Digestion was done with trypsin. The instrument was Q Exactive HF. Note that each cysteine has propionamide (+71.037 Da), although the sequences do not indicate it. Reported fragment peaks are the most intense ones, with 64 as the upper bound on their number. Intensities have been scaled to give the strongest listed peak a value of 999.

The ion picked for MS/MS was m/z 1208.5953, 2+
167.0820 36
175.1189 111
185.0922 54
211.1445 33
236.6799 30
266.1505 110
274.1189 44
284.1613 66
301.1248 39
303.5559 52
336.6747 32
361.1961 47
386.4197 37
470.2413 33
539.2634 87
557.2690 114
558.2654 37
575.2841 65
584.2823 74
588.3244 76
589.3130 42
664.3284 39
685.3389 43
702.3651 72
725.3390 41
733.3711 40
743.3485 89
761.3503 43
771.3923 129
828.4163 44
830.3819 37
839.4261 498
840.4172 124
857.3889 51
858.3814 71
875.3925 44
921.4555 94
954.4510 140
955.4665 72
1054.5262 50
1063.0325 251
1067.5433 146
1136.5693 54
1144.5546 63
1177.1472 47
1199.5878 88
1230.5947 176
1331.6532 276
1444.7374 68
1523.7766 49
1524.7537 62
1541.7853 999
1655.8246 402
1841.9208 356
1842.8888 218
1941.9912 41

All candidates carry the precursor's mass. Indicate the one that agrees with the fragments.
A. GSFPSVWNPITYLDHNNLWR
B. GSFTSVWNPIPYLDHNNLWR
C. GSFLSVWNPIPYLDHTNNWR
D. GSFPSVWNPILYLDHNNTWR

Answer: A (GSFPSVWNPITYLDHNNLWR).

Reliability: 99%
Fragment ions:
- 167.08: int. PS-H2O
- 175.12: y1
- 185.09: int. PS
- 211.14: int. PI
- 266.15: int. PSV-H2O
- 274.12: b3-H2O
- 284.16: int. PSV
- 361.20: y2
- 470.24: int. PSVW
- 557.27: b6-H2O
- 575.28: b6
- 584.28: int. PSVWN
- 588.32: y4
- 685.34: y5-NH3
- 702.37: y5
- 743.35: b7-H2O
- 761.35: b7
- 771.39: y12++
- 828.42: y13++
- 839.43: y6
- 857.39: b8-H2O
- 858.38: b8-NH3
- 875.39: b8
- 921.46: y14++
- 954.45: y7
- 1054.53: y17-NH3++
- 1063.03: y17++
- 1067.54: y8
- 1136.57: y18++
- 1199.59: p-H2O++
- 1230.59: y9
- 1331.65: y10
- 1444.74: y11
- 1523.78: y12-H2O
- 1524.75: y12-NH3
- 1541.79: y12
- 1655.82: y13
- 1841.92: y14